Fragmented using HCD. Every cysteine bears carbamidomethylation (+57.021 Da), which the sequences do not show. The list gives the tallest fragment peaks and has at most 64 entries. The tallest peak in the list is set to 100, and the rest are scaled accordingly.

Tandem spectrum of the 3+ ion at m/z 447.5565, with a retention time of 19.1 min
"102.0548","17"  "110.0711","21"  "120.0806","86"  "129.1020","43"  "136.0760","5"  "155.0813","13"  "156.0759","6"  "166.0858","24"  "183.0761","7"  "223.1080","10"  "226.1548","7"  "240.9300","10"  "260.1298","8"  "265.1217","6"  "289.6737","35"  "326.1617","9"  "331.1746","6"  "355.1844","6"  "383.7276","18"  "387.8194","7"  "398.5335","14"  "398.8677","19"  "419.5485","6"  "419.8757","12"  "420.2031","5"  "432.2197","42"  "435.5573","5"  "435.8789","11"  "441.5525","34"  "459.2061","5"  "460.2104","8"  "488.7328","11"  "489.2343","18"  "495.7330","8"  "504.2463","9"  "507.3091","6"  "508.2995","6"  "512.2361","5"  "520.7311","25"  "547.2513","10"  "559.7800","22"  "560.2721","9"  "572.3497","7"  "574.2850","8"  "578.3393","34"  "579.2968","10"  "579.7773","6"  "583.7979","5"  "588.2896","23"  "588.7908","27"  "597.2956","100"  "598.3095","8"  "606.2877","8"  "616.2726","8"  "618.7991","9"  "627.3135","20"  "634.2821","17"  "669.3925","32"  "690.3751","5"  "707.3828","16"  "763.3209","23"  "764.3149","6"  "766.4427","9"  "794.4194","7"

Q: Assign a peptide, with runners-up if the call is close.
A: SSRESSEARKGF
Posterior probability: 99%

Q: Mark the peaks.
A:
* 102.0548 = imm(E)
* 120.0806 = imm(F)
* 166.0858 = y1
* 223.1080 = y2
* 265.1217 = b5-H2O(2+)
* 289.6737 = y5(2+)
* 331.1746 = b3
* 432.2197 = y8-H2O(2+)
* 441.5525 = p-H2O(3+)
* 460.2104 = b4
* 495.7330 = b9(2+)
* 507.3091 = y4
* 547.2513 = b5
* 559.7800 = b10(2+)
* 578.3393 = y5
* 579.7773 = b11-NH3(2+)
* 583.7979 = y10(2+)
* 588.2896 = b11(2+)
* 588.7908 = b11(2+) 13C
* 606.2877 = a6
* 616.2726 = b6-H2O
* 618.7991 = y11-NH3(2+)
* 627.3135 = y11(2+)
* 634.2821 = b6
* 707.3828 = y6
* 763.3209 = b7
* 794.4194 = y7

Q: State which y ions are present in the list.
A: y1, y2, y4, y5, y6, y7, y10 and y11.

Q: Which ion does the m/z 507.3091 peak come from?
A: The ion observed at m/z 507.3091 is y4. It represents the last 4 residues (RKGF), charge 1+.

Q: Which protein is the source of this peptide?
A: Cytochrome b-c1 complex subunit Rieske, mitochondrial (UQCRFS1, P47985), residues 102 to 113.

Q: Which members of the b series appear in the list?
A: b3, b4, b5, b6, b7, b9, b10 and b11.